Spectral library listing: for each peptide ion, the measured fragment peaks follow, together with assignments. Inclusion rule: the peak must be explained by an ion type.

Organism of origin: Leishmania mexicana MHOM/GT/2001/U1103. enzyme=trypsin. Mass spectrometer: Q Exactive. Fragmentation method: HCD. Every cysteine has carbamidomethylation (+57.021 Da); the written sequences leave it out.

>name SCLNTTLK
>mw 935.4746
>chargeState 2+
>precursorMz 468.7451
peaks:
"220.07","36" "a(2)"
"242.19","13" "y(2)-H2O"
"248.07","77" "b(2)"
"260.20","54" "y(2)"
"299.14","36" "NTT-H2O internal"
"311.17","14" "LNT-H2O internal"
"317.14","10" "NTT internal"
"329.18","15" "LNT internal"
"361.24","42" "y(3)"
"430.23","11" "LNTT internal"
"444.28","8" "y(4)-H2O"
"462.29","43" "y(4)"
"558.32","11" "y(5)-H2O"
"559.31","22" "y(5)-NH3"
"576.33","81" "y(5)"
"671.41","11" "y(6)-H2O"
"672.40","8" "y(6)-NH3"
"689.42","100" "y(6)"
"849.46","9" "y(7)"
Posterior probability: 99%

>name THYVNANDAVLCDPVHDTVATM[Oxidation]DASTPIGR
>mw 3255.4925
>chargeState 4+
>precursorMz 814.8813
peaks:
"183.15","14" "PI-CO internal"
"185.16","21" "VL-CO internal"
"199.11","13" "TP internal"
"211.14","7" "PI internal"
"213.16","12" "VL internal"
"232.14","15" "y(2)"
"239.11","81" "b(2)"
"253.09","17" "HD internal"
"263.07","20" "M[Oxidation]D internal"
"276.07","7" "CD internal"
"364.12","14" "TM[Oxidation]D internal"
"399.20","10" "VNAN internal"
"402.18","75" "b(3)"
"425.25","22" "y(4)-NH3"
"442.28","90" "y(4)"
"458.20","26" "b(8) 2+"
"501.24","21" "b(4)"
"543.33","29" "y(5)"
"615.29","22" "b(5)"
"630.36","100" "y(6)"
"686.32","23" "b(6)"
"701.39","68" "y(7)"
"800.37","17" "b(7)"
"899.46","19" "y(9)-CH4SO"
"915.39","44" "b(8)"
"963.45","12" "y(9)"
"968.41","14" "b(9)-H2O"
"986.44","49" "b(9)"
"1000.50","12" "y(10)-CH4SO"
"1052.50","13" "y(29) 3+"
"1064.51","11" "y(10)"
"1085.50","39" "b(10)"
"1086.51","15" "y(20) 2+"
"1198.59","11" "b(11)"
Posterior probability: 99%

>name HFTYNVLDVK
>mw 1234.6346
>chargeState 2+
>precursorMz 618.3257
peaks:
"186.12","7" "NV-CO internal"
"201.12","43" "LD-CO internal"
"214.12","10" "NV internal"
"229.12","8" "LD internal"
"246.18","61" "y(2)"
"249.12","8" "FT internal"
"257.14","91" "a(2)"
"265.12","6" "TY internal"
"278.11","8" "YN internal"
"285.13","100" "b(2)"
"361.21","11" "y(3)"
"377.18","19" "YNV internal"
"379.16","20" "TYN internal"
"386.18","19" "b(3)"
"442.23","5" "NVLD internal"
"474.29","10" "y(4)"
"478.23","7" "TYNV internal"
"549.25","6" "b(4)"
"663.28","38" "b(5)"
"762.35","31" "b(6)"
"990.47","10" "b(8)"
Posterior probability: 99%

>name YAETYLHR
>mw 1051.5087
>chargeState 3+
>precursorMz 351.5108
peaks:
"207.11","49" "a(2)"
"235.11","8" "b(2)"
"284.12","10" "AET-H2O internal"
"295.15","30" "y(2)-NH3"
"302.14","11" "AET internal"
"312.18","100" "y(2)"
"408.24","11" "y(3)-NH3"
"425.26","99" "y(3)"
"588.32","64" "y(4)"
"671.36","8" "y(5)-H2O"
"689.37","74" "y(5)"
"818.42","9" "y(6)"
Posterior probability: 99%